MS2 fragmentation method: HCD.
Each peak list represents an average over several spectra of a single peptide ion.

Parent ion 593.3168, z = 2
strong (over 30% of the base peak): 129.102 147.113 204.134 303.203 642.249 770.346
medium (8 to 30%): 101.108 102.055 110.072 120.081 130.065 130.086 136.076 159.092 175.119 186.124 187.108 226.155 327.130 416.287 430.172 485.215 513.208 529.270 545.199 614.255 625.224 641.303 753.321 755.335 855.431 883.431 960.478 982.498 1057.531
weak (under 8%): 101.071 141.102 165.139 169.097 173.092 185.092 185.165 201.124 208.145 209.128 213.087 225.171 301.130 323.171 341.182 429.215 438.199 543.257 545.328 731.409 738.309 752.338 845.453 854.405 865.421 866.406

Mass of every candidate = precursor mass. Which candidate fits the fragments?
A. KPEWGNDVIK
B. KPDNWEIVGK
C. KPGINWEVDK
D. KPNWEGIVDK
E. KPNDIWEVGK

Answer: B
Count of matched b and y ions: 6 for A, 16 for B, 5 for C, 5 for D and 10 for E.

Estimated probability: 99%
Peaks accounted for:
a1 101.11
E immonium 102.06
y1-H2O 129.10
y1-NH3 130.09
y1 147.11
W immonium 159.09
int(PD-CO) 185.09
y2-H2O 186.12
y2-NH3 187.11
y2 204.13
b2-H2O 208.15
b2-NH3 209.13
int(PD) 213.09
b2 226.16
int(NW) 301.13
y3 303.20
b3-H2O 323.17
int(PDN) 327.13
b3 341.18
y4 416.29
int(WEI) 429.22
int(NWE) 430.17
b4-NH3 438.20
int(PDNW) 513.21
y9²⁺ 529.27
int(NWEI) 543.26
int(DNWE) 545.20
y5 545.33
b5 641.30
int(PDNWE) 642.25
y6 731.41
b6-H2O 752.34
b6-NH3 753.32
int(PDNWEI) 755.34
b6 770.35
y7 845.45
a7 855.43
b7-H2O 865.42
b7-NH3 866.41
b7 883.43
y8 960.48
b8 982.50
y9 1057.53